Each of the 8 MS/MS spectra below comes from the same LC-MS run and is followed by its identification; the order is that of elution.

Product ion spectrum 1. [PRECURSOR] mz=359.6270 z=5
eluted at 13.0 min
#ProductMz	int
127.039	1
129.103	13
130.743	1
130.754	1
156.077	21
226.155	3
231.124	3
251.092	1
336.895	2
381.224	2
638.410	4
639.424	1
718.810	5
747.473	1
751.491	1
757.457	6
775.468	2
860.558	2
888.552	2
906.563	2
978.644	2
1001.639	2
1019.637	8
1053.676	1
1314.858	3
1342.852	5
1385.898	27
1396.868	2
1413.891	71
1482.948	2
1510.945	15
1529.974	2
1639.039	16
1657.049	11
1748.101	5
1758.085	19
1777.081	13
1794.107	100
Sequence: ARGPKKHLKRVAAPKH
Conf.: 90%
Calculated monoisotopic mass: 1793.1013 Da; Precursor error: -1.5 ppm; Bond coverage: 7 of 15
Peak assignments:
* 156.077 = y(1)
* 381.224 = y(3)
* 906.563 = y(8)
* 638.410 = b(6)
* 775.468 = b(7)
* 888.552 = b(8)
* 1342.852 = b(12)
* 1413.891 = b(13)
* 1510.945 = b(14)
* 1639.039 = b(15)
* 757.457 = b(7)-H2O
* 1396.868 = b(13)-NH3
* 747.473 = a(7)
* 860.558 = a(8)
* 1314.858 = a(12)
* 1385.898 = a(13)
* 1482.948 = a(14)
* 1794.107 = precursor
* 226.155 = int PK

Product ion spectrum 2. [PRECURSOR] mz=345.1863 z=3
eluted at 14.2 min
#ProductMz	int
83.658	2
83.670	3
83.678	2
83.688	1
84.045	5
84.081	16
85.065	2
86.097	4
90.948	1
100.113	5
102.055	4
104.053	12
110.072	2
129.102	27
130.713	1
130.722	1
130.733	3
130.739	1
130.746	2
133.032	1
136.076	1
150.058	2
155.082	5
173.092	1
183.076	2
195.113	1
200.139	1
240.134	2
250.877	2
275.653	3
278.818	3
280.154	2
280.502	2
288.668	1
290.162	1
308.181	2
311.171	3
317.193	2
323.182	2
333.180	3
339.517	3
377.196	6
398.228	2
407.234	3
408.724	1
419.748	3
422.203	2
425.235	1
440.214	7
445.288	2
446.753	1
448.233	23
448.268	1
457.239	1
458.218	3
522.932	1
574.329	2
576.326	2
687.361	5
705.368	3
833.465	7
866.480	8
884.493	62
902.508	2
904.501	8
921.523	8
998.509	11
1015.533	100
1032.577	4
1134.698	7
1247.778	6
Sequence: EAKEKARAM
Conf.: 99%
Calculated monoisotopic mass: 1032.5386 Da; Precursor error: -1.5 ppm; Bond coverage: 8 of 8
Peak assignments:
* 150.058 = y(1)
* 377.196 = y(3)
* 448.233 = y(4)
* 576.326 = y(5)
* 288.668 = y(5)++
* 705.368 = y(6)
* 833.465 = y(7)
* 904.501 = y(8)
* 407.234 = b(7)++
* 884.493 = b(8)
* 280.154 = y(5)-NH3++
* 687.361 = y(6)-H2O
* 408.724 = y(7)-NH3++
* 183.076 = b(2)-H2O
* 311.171 = b(3)-H2O
* 440.214 = b(4)-H2O
* 398.228 = b(7)-H2O++
* 866.480 = b(8)-H2O
* 102.055 = a(1)
* 173.092 = a(2)
* 84.045 = E-H2O immonium
* 84.081 = K-NH3 immonium
* 104.053 = M immonium

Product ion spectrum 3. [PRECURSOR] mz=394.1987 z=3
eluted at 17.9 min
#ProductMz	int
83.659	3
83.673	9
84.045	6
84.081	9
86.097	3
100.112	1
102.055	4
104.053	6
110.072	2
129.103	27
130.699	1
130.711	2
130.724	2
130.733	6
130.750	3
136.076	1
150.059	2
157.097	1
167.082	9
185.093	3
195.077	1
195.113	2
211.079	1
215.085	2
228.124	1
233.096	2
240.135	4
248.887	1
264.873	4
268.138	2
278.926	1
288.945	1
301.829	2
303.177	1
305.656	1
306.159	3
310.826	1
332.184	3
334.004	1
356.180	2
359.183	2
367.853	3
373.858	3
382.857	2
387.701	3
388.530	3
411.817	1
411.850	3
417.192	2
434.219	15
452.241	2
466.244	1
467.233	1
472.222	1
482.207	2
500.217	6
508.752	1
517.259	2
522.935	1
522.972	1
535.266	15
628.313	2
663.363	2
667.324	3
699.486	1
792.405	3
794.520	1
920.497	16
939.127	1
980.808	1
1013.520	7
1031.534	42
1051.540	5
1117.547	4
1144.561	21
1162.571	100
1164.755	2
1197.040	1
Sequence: EMKEKTQRM
Conf.: 99%
Calculated monoisotopic mass: 1179.5740 Da; Precursor error: +0.2 ppm; Bond coverage: 8 of 8
Peak assignments:
* 150.059 = y(1)
* 306.159 = y(2)
* 434.219 = y(3)
* 535.266 = y(4)
* 268.138 = y(4)++
* 663.363 = y(5)
* 332.184 = y(5)++
* 792.405 = y(6)
* 920.497 = y(7)
* 1051.540 = y(8)
* 1031.534 = b(8)
* 417.192 = y(3)-NH3
* 517.259 = y(4)-H2O
* 387.701 = y(6)-H2O++
* 452.241 = y(7)-NH3++
* 500.217 = b(4)-H2O
* 628.313 = b(5)-H2O
* 1013.520 = b(8)-H2O
* 102.055 = a(1)
* 233.096 = a(2)
* 84.045 = E-H2O immonium
* 84.081 = K-NH3 immonium
* 104.053 = M immonium

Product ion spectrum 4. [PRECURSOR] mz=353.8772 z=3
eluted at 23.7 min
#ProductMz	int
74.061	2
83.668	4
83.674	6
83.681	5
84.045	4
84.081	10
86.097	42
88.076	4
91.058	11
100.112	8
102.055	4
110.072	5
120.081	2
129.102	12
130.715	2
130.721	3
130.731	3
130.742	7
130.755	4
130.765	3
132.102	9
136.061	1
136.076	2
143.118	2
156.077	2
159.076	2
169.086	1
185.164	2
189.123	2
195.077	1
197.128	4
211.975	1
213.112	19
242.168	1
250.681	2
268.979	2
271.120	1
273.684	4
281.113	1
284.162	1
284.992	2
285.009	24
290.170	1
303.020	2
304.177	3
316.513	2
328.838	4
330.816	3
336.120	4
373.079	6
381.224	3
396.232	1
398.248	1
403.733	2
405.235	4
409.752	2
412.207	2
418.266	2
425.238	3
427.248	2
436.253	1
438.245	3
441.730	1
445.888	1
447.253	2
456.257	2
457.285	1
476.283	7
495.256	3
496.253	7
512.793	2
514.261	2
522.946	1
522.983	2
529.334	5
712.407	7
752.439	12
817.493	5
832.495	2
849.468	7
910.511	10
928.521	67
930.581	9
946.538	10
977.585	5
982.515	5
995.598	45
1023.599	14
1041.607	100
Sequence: EIRDKKTGL
Conf.: 99%
Calculated monoisotopic mass: 1058.6084 Da; Precursor error: +1.3 ppm; Bond coverage: 7 of 8
Peak assignments:
* 132.102 = y(1)
* 189.123 = y(2)
* 290.170 = y(3)
* 418.266 = y(4)
* 273.684 = y(5)++
* 817.493 = y(7)
* 930.581 = y(8)
* 514.261 = b(4)
* 436.253 = b(7)++
* 928.521 = b(8)
* 529.334 = y(5)-NH3
* 381.224 = b(3)-H2O
* 496.253 = b(4)-H2O
* 752.439 = b(6)-H2O
* 427.248 = b(7)-H2O++
* 910.511 = b(8)-H2O
* 102.055 = a(1)
* 74.061 = T immonium
* 84.045 = E-H2O immonium
* 84.081 = K-NH3 immonium
* 86.097 = L/I immonium

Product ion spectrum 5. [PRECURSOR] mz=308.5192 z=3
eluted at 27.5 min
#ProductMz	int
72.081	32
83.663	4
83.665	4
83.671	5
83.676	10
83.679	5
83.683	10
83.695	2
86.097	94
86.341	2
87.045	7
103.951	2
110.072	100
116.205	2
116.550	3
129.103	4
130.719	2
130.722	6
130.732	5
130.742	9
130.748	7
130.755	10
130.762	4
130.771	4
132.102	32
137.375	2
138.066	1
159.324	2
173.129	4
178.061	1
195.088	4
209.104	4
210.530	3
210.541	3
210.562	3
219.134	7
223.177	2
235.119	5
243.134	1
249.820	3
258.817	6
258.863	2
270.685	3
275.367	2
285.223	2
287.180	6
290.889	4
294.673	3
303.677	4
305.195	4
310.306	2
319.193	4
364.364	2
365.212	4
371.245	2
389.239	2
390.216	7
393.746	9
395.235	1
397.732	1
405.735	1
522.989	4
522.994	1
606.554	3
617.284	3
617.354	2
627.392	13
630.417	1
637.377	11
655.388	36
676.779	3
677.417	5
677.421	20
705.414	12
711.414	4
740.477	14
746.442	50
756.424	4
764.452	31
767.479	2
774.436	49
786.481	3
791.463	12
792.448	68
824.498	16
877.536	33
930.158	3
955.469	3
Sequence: HPKRSVSL
Conf.: 95%
Calculated monoisotopic mass: 922.5348 Da; Precursor error: +1.0 ppm; Bond coverage: 5 of 7
Peak assignments:
* 132.102 = y(1)
* 219.134 = y(2)
* 786.481 = y(7)
* 393.746 = y(7)++
* 235.119 = b(2)
* 303.677 = b(5)++
* 705.414 = b(6)
* 792.448 = b(7)
* 294.673 = b(5)-H2O++
* 774.436 = b(7)-H2O
* 677.421 = a(6)
* 764.452 = a(7)
* 655.388 = int PKRSVS
* 72.081 = V immonium
* 86.097 = L/I immonium
* 110.072 = H immonium

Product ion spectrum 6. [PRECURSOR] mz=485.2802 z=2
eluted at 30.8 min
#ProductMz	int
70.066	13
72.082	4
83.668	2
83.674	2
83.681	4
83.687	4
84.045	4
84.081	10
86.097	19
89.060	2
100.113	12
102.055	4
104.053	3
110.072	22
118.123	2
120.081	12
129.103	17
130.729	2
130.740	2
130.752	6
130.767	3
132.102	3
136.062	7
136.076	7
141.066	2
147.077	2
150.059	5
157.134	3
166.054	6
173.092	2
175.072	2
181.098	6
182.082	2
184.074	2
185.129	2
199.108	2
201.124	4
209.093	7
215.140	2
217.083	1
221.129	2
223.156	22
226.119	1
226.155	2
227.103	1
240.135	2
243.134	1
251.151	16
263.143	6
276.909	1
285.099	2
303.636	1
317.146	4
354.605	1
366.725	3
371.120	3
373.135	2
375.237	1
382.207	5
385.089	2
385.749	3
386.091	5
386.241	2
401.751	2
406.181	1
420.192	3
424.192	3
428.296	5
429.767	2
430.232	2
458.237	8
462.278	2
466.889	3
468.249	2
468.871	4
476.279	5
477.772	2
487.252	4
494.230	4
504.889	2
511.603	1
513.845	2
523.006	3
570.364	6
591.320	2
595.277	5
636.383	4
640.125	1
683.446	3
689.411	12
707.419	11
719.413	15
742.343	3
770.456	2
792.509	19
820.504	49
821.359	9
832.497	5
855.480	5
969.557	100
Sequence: HIKEKALM
Conf.: 99%
Calculated monoisotopic mass: 968.5477 Da; Precursor error: -1.9 ppm; Bond coverage: 7 of 7
Peak assignments:
* 150.059 = y(1)
* 263.143 = y(2)
* 462.278 = y(4)
* 591.320 = y(5)
* 719.413 = y(6)
* 832.497 = y(7)
* 251.151 = b(2)
* 636.383 = b(5)
* 707.419 = b(6)
* 820.504 = b(7)
* 689.411 = b(6)-H2O
* 401.751 = b(7)-H2O++
* 223.156 = a(2)
* 792.509 = a(7)
* 476.279 = precursor-H2O++
* 969.557 = precursor
* 386.241 = int KEK
* 84.045 = E-H2O immonium
* 84.081 = K-NH3 immonium
* 86.097 = L/I immonium
* 102.055 = E immonium
* 104.053 = M immonium
* 110.072 = H immonium

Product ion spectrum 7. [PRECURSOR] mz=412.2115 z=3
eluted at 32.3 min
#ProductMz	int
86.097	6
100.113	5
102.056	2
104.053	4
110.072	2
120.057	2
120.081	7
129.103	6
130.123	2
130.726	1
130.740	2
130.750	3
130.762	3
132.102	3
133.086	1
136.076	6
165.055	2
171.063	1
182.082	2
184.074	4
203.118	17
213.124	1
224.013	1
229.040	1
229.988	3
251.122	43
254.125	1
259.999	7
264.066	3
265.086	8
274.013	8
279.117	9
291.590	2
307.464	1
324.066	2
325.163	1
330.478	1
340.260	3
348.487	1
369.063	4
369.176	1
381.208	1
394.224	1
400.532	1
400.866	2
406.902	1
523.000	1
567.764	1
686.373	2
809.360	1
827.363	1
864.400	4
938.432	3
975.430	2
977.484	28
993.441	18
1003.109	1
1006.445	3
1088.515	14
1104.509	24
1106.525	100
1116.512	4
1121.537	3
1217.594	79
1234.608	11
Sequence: KESERDRAML
Conf.: 90%
Calculated monoisotopic mass: 1233.6136 Da; Precursor error: -0.7 ppm; Bond coverage: 4 of 9
Peak assignments:
* 132.102 = y(1)
* 381.208 = y(6)++
* 977.484 = y(8)
* 1106.525 = y(9)
* 1088.515 = y(9)-H2O
* 86.097 = L/I immonium
* 102.056 = E immonium
* 104.053 = M immonium

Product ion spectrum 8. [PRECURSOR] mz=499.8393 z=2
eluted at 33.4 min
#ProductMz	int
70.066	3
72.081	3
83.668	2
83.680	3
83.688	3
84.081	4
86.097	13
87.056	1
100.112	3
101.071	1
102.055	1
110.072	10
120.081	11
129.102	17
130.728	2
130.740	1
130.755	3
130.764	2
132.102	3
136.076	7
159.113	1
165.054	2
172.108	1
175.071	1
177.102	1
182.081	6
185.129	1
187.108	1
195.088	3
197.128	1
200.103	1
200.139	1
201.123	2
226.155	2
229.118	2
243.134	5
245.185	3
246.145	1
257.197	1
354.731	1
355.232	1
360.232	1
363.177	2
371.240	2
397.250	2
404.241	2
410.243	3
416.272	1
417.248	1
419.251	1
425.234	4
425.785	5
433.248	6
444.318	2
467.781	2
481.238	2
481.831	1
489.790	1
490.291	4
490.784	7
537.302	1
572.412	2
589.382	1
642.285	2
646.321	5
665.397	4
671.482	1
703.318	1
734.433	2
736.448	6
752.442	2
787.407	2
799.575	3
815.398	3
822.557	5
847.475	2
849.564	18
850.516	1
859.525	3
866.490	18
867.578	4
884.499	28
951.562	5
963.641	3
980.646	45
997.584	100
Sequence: QAKVKKALL
Conf.: 90%
Calculated monoisotopic mass: 997.6648 Da; Precursor error: -0.8 ppm; Bond coverage: 6 of 8
Peak assignments:
* 132.102 = y(1)
* 245.185 = y(2)
* 444.318 = y(4)
* 572.412 = y(5)
* 671.482 = y(6)
* 799.575 = y(7)
* 200.103 = b(2)
* 867.578 = b(8)
* 410.243 = b(4)-NH3
* 849.564 = b(8)-H2O
* 101.071 = a(1)
* 172.108 = a(2)
* 72.081 = V immonium
* 84.081 = K-NH3 immonium
* 86.097 = L/I immonium
Probably co-isolated: FGKKKYNL/2 at m/z 499.30, with y(2) 246.145, y(4) 537.302, b(5) 589.382, y(5) 665.397, b(6) 752.442, y(7) 850.516, b(7) 866.490

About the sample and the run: In terms of species, the sample is from Homo sapiens. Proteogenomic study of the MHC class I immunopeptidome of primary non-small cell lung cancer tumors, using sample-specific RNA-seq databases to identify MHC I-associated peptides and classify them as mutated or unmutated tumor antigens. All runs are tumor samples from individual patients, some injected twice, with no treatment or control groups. Recorded for this sample: material: lung tumor tissue; clinical group: non-small cell lung carcinoma; extract: MHC class I immunoprecipitation (W6/32), eluted peptides. Digestion protocol: none (no protease). The spectra were recorded on orbitrap.